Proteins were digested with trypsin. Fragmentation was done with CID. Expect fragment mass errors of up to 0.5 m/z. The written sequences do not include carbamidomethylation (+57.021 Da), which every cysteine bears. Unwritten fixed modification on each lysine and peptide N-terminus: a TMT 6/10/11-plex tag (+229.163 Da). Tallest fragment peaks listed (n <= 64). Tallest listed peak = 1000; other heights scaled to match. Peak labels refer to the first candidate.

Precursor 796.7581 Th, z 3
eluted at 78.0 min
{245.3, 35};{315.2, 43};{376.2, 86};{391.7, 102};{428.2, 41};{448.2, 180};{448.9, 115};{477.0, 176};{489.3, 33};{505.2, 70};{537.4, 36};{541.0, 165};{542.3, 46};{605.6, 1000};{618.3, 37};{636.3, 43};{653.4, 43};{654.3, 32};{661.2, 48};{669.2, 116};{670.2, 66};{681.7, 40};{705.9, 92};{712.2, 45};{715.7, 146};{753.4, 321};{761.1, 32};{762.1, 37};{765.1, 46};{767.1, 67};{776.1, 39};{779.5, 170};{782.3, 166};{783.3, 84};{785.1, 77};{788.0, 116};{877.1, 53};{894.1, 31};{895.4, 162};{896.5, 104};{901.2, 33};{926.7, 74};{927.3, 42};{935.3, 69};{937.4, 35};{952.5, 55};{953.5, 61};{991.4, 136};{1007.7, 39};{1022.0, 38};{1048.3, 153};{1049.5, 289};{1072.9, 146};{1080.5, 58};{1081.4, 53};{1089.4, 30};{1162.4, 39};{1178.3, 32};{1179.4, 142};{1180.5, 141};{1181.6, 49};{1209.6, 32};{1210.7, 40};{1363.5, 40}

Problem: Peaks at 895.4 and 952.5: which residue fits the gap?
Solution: It works out to 57.1, which fits glycine (G) (residue mass 57.0).

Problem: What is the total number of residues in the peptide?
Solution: 19 residues long.

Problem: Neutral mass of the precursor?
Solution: Result 2387.252 Da; calc: (m/z − 1.00728) × 3.

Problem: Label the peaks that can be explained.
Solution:
- b5++, 391.7
- b2, 428.2
- b6++, 448.2
- b9++, 605.6
- y5, 636.3
- b4, 669.2
- b4 iso1, 670.2
- b5, 782.3
- b5 iso1, 783.3
- b6, 895.4
- b6 iso1, 896.5
- b7, 952.5
- b16++, 991.4
- b17++, 1072.9
- b8, 1080.5
- y10, 1179.4
- b9, 1209.6

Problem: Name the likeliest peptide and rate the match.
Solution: TPIQILGQEPDAEMVEYLI [high, 99%]

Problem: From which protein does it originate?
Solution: Angiomotin (AMOT, Q4VCS5), residues 1066 to 1084.

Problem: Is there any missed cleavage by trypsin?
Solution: No site was missed.

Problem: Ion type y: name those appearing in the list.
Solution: y5 and y10.